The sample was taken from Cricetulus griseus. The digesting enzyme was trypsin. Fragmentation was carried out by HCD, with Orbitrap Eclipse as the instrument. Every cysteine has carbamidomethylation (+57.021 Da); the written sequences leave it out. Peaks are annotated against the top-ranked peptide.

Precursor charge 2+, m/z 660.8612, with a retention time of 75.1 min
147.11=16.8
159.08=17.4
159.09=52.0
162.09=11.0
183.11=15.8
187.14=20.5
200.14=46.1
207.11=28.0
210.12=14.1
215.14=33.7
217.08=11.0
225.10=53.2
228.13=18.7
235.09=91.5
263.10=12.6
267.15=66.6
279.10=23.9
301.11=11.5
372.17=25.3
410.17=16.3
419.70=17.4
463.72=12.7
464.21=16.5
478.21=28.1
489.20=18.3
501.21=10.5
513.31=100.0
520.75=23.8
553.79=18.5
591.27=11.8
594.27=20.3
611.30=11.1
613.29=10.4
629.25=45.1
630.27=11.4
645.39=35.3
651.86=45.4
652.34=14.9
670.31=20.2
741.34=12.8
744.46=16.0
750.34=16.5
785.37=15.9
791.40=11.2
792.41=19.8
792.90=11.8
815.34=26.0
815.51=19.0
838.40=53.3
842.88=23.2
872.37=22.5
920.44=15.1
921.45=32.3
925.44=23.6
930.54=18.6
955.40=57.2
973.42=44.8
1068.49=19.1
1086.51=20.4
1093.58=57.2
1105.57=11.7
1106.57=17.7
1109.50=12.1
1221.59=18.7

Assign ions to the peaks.
y1 147.11
a2 200.14
b2-H2O 210.12
b2 228.13
b4-NH3 489.20
y6 645.39
precursor-H2O²⁺ 651.86
precursor-NH3²⁺ 652.34
y7 744.46
y8 815.51
y9 930.54
y10 1093.58

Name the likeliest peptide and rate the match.
- QVYDAVGTINLK [very strong, 99%]
Likely also present: FSGWYDADLSPAGHEEAK (3+, m/z 660.63): b4 478.21, y5 613.29, y6 670.31, y9 925.44